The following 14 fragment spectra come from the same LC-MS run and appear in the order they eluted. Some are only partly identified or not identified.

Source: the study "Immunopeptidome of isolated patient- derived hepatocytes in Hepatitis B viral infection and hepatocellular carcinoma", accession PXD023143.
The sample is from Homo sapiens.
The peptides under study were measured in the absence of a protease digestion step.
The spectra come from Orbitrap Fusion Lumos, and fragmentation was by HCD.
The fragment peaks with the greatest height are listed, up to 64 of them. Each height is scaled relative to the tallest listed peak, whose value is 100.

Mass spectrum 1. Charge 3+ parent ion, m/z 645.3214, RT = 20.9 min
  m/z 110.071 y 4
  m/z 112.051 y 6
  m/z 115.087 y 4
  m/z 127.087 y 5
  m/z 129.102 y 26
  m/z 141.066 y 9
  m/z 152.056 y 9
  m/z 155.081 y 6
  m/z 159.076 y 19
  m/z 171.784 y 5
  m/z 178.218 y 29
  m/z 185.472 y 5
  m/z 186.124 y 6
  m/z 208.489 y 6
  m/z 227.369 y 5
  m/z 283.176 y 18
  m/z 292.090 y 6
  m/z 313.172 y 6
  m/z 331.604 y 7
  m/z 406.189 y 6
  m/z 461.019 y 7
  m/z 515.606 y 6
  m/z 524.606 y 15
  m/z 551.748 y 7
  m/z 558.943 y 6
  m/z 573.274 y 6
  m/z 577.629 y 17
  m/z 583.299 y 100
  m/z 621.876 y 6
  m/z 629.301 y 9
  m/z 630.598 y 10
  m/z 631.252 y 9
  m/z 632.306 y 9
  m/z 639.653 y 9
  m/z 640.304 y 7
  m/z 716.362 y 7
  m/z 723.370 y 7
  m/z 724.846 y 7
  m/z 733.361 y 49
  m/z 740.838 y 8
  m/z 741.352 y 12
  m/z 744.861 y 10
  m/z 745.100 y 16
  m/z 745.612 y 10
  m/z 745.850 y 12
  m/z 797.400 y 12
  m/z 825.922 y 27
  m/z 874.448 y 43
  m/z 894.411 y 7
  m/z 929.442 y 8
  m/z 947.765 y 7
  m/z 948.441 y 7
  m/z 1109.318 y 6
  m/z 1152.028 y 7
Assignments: -
Suggested sequence: unidentified

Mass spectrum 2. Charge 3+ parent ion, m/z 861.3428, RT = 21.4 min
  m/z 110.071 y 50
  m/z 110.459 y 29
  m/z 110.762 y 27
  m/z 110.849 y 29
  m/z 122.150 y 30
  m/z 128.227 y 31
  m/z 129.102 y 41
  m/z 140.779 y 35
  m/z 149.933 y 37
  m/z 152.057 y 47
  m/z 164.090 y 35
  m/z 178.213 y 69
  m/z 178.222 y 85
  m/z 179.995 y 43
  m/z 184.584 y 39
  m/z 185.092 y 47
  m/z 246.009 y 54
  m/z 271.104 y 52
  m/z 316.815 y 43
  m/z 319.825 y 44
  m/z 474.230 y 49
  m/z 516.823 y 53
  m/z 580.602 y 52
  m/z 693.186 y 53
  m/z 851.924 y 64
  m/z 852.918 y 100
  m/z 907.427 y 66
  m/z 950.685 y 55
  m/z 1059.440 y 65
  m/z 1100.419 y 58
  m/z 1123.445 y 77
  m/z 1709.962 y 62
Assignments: -
Suggested sequence: unassigned

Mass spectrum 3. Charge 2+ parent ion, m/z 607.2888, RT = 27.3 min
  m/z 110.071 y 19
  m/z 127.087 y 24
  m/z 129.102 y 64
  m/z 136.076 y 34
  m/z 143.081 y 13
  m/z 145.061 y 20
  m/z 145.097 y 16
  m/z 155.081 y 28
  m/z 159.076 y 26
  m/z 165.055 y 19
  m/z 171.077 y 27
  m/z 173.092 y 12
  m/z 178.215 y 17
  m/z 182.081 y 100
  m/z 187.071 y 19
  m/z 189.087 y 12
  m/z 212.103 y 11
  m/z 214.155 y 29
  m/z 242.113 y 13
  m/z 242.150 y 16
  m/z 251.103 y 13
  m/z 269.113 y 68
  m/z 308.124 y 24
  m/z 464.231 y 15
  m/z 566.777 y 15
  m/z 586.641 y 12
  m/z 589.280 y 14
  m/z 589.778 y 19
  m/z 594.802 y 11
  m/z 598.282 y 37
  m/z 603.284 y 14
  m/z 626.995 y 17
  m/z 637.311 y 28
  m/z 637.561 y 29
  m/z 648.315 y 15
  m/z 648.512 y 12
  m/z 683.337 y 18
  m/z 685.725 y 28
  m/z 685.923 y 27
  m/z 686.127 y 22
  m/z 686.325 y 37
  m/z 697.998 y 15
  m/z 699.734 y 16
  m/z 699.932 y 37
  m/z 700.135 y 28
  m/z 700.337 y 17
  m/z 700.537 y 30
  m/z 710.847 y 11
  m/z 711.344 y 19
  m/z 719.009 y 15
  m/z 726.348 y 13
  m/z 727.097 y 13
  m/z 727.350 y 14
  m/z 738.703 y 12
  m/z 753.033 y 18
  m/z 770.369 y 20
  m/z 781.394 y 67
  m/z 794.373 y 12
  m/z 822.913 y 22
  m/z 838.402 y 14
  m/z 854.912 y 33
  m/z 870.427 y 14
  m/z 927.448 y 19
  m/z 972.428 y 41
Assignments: 182.081 = y1 +Y; 269.113 = y2 +S; 972.428 = y9; 242.150 = b2 +QI; 251.103 = y2-H2O; 308.124 = y3-H2O; 683.337 = b6-NH3; 770.369 = b7-NH3; 870.427 = b8-H2O; 927.448 = b9-H2O; 464.231 = b9-H2O++; 214.155 = a2; 598.282 = parent-H2O++; 136.076 = immonium Y
Suggested sequence: QIKQDSSTGSY 80%

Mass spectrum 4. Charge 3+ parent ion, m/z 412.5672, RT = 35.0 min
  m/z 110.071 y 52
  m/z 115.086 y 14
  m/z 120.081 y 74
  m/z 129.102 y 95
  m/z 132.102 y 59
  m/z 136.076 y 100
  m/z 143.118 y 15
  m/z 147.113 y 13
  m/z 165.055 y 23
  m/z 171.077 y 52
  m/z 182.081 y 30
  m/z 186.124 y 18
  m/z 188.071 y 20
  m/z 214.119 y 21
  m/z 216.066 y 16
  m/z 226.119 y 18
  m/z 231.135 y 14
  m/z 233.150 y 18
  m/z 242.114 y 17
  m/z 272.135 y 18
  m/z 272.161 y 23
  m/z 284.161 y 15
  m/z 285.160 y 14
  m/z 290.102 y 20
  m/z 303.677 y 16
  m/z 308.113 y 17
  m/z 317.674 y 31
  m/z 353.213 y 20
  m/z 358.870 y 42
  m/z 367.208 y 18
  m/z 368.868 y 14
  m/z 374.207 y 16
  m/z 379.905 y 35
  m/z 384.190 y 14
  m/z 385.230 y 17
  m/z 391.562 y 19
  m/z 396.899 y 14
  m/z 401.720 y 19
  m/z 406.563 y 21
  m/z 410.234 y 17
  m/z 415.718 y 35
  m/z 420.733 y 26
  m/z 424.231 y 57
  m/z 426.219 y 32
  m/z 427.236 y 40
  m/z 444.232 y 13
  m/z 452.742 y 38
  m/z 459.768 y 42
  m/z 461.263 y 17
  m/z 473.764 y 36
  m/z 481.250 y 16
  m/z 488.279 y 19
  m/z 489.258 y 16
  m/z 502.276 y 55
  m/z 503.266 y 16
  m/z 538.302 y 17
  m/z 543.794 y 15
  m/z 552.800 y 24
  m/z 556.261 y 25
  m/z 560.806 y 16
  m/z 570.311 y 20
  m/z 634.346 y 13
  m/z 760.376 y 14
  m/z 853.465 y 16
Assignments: 132.102 = y1 +I; 233.150 = y2 +T; 272.135 = b2 +RD; 634.346 = b5 +KPH; 317.674 = b5++; 367.208 = b6++ +V; 424.231 = b7++ +N; 473.764 = b8++ +V; 502.276 = b9++ +G; 552.800 = b10++ +T; 272.161 = y3-H2O; 415.718 = b7-NH3++; 543.794 = b10-H2O++; 406.563 = parent-H2O+++; 110.071 = immonium H
Suggested sequence: RDKPHVNVGTI 98%
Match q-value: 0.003
Protein's organism: Homo sapiens

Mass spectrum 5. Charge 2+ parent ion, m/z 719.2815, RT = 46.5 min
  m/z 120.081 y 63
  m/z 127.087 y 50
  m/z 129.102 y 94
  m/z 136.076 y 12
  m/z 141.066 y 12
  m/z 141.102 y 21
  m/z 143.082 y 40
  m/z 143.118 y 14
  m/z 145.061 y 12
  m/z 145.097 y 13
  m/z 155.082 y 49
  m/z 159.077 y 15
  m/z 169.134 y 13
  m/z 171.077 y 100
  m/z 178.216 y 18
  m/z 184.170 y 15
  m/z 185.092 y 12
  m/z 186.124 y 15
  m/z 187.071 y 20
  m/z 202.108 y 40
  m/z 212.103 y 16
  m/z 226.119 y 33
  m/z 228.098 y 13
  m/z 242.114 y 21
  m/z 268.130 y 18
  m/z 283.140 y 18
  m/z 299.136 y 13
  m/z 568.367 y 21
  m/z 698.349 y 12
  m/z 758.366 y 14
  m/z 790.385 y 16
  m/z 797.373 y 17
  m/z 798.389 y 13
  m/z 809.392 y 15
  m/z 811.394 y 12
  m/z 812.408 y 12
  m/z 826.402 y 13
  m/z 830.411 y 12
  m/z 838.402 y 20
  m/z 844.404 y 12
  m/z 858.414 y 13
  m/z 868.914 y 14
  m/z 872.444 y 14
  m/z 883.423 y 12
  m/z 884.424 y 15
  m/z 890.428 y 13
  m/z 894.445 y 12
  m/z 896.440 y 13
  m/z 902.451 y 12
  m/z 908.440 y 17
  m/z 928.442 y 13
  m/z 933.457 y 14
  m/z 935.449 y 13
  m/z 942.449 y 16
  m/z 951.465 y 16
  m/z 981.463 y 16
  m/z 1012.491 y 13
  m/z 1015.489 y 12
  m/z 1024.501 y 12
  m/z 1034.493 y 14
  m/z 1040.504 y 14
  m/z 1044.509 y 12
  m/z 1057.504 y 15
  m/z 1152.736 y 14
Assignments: -
Suggested sequence: not identified

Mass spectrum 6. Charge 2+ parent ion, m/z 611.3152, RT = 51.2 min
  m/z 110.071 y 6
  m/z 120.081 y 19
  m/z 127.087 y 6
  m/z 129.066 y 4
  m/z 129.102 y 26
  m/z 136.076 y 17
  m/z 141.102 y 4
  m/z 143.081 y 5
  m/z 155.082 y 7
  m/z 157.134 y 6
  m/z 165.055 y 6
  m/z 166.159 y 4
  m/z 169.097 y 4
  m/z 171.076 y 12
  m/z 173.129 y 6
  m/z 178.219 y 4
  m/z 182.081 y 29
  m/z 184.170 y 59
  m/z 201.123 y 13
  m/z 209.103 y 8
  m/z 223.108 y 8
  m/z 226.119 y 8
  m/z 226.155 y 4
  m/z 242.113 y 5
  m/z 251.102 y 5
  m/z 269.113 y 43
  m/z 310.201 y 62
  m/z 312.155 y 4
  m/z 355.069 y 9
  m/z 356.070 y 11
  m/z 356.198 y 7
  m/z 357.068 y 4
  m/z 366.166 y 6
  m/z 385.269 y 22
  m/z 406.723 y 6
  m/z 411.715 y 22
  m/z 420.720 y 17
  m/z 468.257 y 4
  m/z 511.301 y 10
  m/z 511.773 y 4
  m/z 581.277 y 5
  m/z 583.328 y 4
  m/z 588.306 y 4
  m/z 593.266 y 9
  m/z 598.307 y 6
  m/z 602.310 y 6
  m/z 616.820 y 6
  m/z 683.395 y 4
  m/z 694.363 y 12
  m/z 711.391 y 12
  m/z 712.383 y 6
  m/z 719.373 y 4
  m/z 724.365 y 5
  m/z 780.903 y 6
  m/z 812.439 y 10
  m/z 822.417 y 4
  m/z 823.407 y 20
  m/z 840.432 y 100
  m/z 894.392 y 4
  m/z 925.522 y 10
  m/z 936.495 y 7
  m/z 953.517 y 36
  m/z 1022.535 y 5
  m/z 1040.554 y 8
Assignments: 182.081 = y1 +Y; 269.113 = y2 +S; 598.307 = b5; 711.391 = b6 +L; 356.198 = b6++; 840.432 = b7 +E; 420.720 = b7++; 953.517 = b8 +I; 1040.554 = b9 +S; 251.102 = y2-H2O; 581.277 = b5-NH3; 694.363 = b6-NH3; 822.417 = b7-H2O; 823.407 = b7-NH3; 411.715 = b7-H2O++; 936.495 = b8-NH3; 468.257 = b8-H2O++; 1022.535 = b9-H2O; 511.773 = b9-H2O++; 683.395 = a6; 812.439 = a7; 925.522 = a8; 602.310 = parent-H2O++; 173.129 = internal IS-CO; 201.123 = internal IS; 136.076 = immonium Y
Suggested sequence: QQRANLEISY 95%
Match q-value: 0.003
Protein's organism: Homo sapiens

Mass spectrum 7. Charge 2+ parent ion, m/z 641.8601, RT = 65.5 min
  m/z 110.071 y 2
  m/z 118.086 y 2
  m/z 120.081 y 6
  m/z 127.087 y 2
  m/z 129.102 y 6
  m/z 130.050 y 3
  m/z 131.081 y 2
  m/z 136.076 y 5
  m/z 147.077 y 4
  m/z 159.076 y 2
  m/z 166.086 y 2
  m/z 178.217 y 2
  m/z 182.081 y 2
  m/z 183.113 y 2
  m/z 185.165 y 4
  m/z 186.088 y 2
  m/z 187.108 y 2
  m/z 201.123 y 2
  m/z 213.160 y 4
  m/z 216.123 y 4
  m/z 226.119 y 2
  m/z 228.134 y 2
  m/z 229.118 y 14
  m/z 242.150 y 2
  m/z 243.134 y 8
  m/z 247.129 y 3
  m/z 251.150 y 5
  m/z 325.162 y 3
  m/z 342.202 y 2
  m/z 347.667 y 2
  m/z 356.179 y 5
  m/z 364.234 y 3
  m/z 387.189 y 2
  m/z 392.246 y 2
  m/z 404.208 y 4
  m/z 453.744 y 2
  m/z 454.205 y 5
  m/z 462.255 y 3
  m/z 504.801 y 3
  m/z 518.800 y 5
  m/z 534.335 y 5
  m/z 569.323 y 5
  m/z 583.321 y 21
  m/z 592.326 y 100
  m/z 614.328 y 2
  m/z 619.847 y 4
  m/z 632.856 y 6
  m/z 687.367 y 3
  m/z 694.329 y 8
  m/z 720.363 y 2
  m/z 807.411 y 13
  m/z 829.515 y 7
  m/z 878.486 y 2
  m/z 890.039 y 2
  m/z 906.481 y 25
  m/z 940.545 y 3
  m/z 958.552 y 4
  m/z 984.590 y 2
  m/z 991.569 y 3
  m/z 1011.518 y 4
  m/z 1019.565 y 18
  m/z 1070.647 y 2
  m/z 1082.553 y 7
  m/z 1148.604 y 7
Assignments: 118.086 = y1 +V; 247.129 = y2 +E; 829.515 = y7; 958.552 = y8 +E; 325.162 = b3 +[-17.0265]-QGR; 454.205 = b4 +E; 356.179 = b6++ +TR; 462.255 = b8++ +LV; 518.800 = b9++ +L; 583.321 = b10++ +E; 229.118 = y2-H2O; 342.202 = y3-H2O; 940.545 = y8-H2O; 694.329 = b6-NH3; 347.667 = b6-NH3++; 807.411 = b7-NH3; 404.208 = b7-NH3++; 906.481 = b8-NH3; 453.744 = b8-NH3++; 1019.565 = b9-NH3; 1148.604 = b10-NH3; 632.856 = parent-H2O++; 185.165 = internal LV-CO; 213.160 = internal LV; 243.134 = internal LE
Suggested sequence: [-17.0265]-QGRETRLVLEV 95%
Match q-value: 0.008
Protein's organism: Homo sapiens

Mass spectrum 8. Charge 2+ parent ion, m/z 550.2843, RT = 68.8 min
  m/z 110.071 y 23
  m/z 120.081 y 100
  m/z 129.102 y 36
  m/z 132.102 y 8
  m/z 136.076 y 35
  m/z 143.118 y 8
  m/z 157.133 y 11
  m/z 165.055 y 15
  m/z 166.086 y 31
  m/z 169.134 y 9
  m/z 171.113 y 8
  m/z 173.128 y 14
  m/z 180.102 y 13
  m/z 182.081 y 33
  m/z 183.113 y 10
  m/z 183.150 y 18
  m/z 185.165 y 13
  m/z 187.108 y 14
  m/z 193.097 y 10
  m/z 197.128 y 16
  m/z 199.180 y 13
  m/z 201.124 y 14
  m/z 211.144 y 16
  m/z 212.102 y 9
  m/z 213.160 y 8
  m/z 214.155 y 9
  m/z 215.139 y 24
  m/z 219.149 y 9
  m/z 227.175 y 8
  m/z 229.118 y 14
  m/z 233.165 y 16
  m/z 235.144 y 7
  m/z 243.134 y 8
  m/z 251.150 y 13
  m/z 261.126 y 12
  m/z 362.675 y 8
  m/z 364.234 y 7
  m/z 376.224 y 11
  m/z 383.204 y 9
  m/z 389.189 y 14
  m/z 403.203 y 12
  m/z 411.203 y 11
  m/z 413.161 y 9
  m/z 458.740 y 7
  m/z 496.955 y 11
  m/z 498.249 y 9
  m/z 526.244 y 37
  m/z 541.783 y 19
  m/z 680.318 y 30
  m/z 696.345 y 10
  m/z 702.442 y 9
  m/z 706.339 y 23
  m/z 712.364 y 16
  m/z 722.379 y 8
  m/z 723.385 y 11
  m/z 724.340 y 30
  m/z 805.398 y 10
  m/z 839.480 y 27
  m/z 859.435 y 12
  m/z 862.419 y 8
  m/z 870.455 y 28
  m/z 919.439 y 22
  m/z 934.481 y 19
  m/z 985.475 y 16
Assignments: 166.086 = y1 +F; 376.224 = y3 +PL; 413.161 = b3 +M[+15.9949]QH; 526.244 = b4 +I; 724.340 = b6 +PT; 362.675 = b6++; 411.203 = b7++ +P; 934.481 = b8 +L; 212.102 = b2-CH4SO; 706.339 = b6-H2O; 458.740 = b8-H2O++; 498.249 = a4; 696.345 = a6; 110.071 = immonium H; 120.081 = immonium F
Suggested sequence: M[+15.9949]QHIPTPLF 80%

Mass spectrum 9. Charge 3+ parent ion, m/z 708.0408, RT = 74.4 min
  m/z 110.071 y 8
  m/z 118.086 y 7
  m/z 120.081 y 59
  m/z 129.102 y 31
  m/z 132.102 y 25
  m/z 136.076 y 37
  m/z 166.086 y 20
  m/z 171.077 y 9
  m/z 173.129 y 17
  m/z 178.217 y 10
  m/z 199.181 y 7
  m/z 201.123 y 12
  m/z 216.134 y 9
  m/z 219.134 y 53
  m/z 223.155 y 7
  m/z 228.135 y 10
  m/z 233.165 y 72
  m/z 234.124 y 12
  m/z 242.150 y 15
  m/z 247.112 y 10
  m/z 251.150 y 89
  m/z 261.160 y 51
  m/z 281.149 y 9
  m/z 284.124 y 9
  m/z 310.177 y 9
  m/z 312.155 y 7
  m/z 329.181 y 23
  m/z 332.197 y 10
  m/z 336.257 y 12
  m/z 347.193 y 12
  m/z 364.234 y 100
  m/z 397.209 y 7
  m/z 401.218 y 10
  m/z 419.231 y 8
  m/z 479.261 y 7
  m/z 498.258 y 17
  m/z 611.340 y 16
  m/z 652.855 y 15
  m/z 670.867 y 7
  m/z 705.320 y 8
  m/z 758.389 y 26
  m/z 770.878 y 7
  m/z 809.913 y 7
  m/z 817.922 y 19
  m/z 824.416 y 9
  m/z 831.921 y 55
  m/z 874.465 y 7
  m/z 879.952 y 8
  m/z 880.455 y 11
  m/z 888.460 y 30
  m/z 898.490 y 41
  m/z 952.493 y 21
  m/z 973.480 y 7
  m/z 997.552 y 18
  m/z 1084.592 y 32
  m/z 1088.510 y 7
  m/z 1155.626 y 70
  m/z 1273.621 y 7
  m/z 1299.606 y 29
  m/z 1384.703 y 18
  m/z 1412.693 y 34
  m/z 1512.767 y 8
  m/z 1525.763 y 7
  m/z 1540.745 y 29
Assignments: 132.102 = y1 +L; 219.134 = y2 +S; 347.193 = y3 +Q; 251.150 = b2 +LH; 364.234 = b3 +L; 758.389 = b13++; 831.921 = b14++ +F; 888.460 = b15++ +I; 952.493 = b16++ +Q; 201.123 = y2-H2O; 329.181 = y3-H2O; 223.155 = a2; 110.071 = immonium H; 120.081 = immonium F
Suggested sequence: LHLPNLNEEQRNGFIQSL 90%
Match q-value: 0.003
Protein's organism: Staphylococcus aureus

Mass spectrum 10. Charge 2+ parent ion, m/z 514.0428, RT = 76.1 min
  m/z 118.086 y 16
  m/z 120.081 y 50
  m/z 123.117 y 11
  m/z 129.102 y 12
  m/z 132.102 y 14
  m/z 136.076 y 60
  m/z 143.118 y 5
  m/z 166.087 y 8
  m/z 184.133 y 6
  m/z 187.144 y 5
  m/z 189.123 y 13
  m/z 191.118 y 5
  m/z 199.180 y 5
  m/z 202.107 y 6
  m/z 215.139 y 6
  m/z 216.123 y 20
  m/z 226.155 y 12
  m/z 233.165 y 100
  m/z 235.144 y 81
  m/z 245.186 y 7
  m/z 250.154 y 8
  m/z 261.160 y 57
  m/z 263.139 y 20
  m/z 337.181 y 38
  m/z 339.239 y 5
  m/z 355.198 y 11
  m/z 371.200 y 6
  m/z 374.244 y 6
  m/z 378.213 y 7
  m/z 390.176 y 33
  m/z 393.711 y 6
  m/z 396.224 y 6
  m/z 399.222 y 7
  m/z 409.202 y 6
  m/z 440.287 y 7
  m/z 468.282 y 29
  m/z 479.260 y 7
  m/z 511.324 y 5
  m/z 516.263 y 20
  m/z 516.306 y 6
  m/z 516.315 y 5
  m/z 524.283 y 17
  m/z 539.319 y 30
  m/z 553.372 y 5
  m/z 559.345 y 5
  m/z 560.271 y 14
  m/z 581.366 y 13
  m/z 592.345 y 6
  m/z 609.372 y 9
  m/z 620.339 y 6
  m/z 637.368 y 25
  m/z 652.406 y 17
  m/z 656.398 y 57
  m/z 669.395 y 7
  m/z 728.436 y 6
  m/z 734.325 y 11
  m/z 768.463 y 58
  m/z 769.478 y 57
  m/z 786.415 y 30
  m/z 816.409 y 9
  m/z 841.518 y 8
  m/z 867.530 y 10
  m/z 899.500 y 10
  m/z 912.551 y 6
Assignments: -
Suggested sequence: unidentified

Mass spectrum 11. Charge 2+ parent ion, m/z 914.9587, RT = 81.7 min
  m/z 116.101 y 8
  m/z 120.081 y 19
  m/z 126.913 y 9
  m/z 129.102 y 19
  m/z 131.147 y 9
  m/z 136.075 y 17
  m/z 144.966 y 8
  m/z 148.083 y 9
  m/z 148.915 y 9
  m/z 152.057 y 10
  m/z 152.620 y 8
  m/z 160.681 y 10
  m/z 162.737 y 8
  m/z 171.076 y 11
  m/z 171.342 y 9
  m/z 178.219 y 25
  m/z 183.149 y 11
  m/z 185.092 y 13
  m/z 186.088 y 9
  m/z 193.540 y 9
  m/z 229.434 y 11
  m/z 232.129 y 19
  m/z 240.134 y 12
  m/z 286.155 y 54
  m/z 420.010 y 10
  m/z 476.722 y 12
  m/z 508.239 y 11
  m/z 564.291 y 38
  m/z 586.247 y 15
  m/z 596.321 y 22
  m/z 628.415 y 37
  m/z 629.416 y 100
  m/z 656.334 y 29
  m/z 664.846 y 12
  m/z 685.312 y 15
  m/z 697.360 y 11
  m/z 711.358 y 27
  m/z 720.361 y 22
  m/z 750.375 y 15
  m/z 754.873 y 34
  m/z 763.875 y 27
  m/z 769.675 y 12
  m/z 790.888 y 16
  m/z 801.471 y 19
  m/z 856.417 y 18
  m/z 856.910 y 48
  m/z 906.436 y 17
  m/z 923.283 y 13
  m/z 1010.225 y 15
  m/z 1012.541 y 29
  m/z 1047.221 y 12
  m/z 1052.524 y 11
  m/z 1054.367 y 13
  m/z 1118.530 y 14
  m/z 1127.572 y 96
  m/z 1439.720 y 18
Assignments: -
Suggested sequence: no reliable match

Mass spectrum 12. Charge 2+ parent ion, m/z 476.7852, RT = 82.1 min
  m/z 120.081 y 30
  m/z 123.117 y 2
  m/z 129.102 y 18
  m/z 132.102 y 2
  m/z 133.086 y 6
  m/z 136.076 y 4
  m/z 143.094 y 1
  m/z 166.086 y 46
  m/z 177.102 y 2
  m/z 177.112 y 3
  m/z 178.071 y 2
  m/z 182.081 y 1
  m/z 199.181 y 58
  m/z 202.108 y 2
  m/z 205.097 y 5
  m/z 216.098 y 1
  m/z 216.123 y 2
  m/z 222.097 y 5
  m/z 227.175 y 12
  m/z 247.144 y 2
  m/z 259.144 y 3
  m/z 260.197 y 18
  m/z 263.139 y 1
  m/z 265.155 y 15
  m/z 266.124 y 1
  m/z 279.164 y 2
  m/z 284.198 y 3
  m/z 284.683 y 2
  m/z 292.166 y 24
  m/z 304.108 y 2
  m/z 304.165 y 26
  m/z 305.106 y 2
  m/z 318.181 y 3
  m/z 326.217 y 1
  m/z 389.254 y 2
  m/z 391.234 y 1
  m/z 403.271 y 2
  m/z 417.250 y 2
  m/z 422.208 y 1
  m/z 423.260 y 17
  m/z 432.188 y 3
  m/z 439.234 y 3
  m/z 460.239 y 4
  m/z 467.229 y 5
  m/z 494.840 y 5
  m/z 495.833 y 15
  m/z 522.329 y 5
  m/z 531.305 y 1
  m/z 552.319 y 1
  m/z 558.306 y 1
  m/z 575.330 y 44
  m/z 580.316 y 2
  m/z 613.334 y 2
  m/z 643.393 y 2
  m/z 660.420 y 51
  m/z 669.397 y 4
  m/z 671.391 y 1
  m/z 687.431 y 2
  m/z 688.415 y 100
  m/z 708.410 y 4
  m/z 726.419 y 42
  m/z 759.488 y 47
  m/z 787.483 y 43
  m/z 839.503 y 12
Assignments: 166.086 = y1 +F; 265.155 = y2 +V; 575.330 = b5; 688.415 = b6 +I; 787.483 = b7 +V; 247.144 = y2-H2O; 417.250 = y4-H2O; 558.306 = b5-NH3; 279.164 = b5-H2O++; 671.391 = b6-NH3; 660.420 = a6; 759.488 = a7; 120.081 = immonium F
Suggested sequence: RLFTGIVF 65%
Probable co-eluting peptide: LLGFVYKL/2 at m/z 476.80, with 132.102 = y1; 227.175 = b2; 260.197 = y2; 284.198 = b3; 423.260 = y3; 522.329 = y4; 669.397 = y5; 726.419 = y6; 839.503 = y7

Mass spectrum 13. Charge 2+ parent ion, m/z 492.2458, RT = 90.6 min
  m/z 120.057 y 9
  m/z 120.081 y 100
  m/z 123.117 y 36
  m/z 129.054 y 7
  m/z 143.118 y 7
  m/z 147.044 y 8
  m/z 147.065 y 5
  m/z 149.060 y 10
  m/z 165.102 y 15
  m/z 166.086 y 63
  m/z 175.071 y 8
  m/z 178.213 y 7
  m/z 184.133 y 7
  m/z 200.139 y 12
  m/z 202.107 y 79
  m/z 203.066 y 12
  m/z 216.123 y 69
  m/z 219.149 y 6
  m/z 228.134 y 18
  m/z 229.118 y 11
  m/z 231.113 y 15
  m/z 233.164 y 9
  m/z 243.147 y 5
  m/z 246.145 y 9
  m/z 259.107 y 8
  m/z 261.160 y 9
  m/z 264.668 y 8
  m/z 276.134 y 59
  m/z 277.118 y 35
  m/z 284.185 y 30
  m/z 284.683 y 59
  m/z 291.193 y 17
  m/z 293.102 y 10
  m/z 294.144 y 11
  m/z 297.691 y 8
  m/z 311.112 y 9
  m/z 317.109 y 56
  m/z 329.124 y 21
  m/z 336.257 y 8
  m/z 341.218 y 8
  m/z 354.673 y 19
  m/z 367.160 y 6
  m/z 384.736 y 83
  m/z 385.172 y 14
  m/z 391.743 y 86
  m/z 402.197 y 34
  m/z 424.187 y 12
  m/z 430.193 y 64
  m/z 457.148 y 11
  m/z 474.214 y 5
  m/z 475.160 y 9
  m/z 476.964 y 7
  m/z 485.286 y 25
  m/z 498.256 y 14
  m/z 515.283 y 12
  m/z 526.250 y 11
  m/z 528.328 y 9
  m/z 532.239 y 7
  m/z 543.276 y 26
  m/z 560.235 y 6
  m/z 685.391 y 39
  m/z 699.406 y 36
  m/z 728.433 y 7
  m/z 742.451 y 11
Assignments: 166.086 = y1 +F; 294.144 = y2 +Q; 203.066 = b2 +SD; 317.109 = b3 +N; 430.193 = b4 +I; 543.276 = b5 +I; 276.134 = y2-H2O; 277.118 = y2-NH3; 424.187 = y3-NH3; 526.250 = b5-NH3; 175.071 = a2; 402.197 = a4; 515.283 = a5; 341.218 = internal NII; 120.081 = immonium F
Suggested sequence: SDNIIFQF 95%
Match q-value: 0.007
Protein's organism: Homo sapiens

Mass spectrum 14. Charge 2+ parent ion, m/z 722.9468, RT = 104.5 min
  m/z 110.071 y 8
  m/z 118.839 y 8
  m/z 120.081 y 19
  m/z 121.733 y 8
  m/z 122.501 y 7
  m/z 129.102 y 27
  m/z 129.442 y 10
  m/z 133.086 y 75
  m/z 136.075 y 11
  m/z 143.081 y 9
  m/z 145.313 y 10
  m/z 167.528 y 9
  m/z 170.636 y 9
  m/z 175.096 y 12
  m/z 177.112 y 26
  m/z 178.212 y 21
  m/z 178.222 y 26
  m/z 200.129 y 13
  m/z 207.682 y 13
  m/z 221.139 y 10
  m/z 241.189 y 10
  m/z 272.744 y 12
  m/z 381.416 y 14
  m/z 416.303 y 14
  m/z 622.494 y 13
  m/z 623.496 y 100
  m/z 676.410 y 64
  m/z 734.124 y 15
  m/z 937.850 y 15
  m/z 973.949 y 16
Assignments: -
Suggested sequence: unidentified